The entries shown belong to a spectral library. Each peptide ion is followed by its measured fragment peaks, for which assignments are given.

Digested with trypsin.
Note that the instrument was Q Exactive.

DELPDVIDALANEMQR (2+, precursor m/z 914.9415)
139.496; 44
175.118; 203 [y1]
183.149; 49 [int(LP-CO)]
185.091; 88 [int(PD-CO)]
199.071; 37
211.144; 44 [int(LP)]
213.087; 719 [int(PD)]
217.082; 337 [a2]
245.077; 621 [b2]
300.074; 50
312.155; 218 [int(PDV)]
321.132; 63
344.484; 90
358.161; 140 [b3]
370.480; 51
397.244; 185
425.238; 245 [int(LPDV)]
427.181; 115
434.217; 151 [y3]
494.260; 56
498.219; 40
522.255; 88
540.265; 293 [int(PDVID)]
556.223; 71
563.259; 123 [y4]
593.289; 38
611.303; 139 [int(PDVIDA)]
641.313; 63 [a6]
669.310; 88 [b6]
677.303; 165 [y5]
748.340; 280 [y6]
786.383; 40
861.423; 424 [y7]
932.459; 575 [y8]
1030.459; 42 [y9-NH3]
1047.485; 999 [y9]
1160.570; 853 [y10]
1259.635; 149 [y11]
1374.657; 91 [y12]
1471.717; 476 [y13]
How sure: 99%